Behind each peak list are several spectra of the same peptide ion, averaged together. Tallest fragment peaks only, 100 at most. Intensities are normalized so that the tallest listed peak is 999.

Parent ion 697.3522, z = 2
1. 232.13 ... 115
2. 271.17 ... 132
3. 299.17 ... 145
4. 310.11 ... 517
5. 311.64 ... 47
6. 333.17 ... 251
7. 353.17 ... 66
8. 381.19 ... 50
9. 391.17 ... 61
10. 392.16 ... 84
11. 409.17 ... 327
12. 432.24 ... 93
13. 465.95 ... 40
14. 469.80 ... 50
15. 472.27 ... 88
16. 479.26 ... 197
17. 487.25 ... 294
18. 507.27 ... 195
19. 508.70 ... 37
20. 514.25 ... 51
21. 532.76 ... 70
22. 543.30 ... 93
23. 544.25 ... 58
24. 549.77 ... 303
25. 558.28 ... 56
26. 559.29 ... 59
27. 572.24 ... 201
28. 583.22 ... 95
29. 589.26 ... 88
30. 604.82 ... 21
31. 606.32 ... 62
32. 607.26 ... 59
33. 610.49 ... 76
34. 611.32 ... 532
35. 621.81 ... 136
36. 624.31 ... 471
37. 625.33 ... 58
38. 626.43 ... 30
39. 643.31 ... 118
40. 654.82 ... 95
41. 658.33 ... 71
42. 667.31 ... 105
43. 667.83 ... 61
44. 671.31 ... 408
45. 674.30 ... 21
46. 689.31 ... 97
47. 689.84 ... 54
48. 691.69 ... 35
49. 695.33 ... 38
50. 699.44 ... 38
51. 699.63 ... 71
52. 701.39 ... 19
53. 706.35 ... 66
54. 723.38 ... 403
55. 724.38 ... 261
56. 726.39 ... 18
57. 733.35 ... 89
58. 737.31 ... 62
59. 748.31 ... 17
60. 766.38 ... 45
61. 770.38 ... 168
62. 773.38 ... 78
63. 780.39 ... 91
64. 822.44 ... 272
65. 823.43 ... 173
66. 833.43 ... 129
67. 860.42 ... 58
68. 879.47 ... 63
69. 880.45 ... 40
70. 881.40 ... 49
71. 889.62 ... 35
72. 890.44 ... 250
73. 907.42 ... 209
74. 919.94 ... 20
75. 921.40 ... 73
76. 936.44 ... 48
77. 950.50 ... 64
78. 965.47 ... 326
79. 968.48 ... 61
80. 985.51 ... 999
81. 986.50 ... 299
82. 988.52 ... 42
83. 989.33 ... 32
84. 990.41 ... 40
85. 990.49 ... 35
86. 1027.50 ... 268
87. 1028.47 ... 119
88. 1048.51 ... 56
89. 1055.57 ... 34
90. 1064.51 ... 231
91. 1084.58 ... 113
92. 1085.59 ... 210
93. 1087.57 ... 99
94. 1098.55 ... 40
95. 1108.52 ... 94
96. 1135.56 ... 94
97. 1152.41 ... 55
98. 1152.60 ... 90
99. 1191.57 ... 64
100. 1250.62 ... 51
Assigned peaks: [(232.13, "y2"), (310.11, "b3"), (391.17, "b4-H2O"), (409.17, "b4"), (487.25, "y5"), (544.25, "a5"), (572.24, "b5"), (606.32, "y6-H2O"), (611.32, "y11 2+"), (624.31, "y6"), (643.31, "a6"), (671.31, "b6"), (706.35, "y7-NH3"), (723.38, "y7"), (724.38, "y7 13C"), (770.38, "b7"), (822.44, "y8"), (823.43, "y8 13C"), (907.42, "b8"), (968.48, "y9-NH3"), (985.51, "y9"), (986.50, "b9-H2O"), (1084.58, "y10")]
Peptide: GDHVYVVHPSAGR (99%)
PTMs: none | Share of listed intensity explained: 48% | Bonds covered: 8 of 12 | Residues whose order the peaks leave open: G1-D2, P9-A11, G12-R13

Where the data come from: Sample: Zea mays. Peptides were fragmented with CID.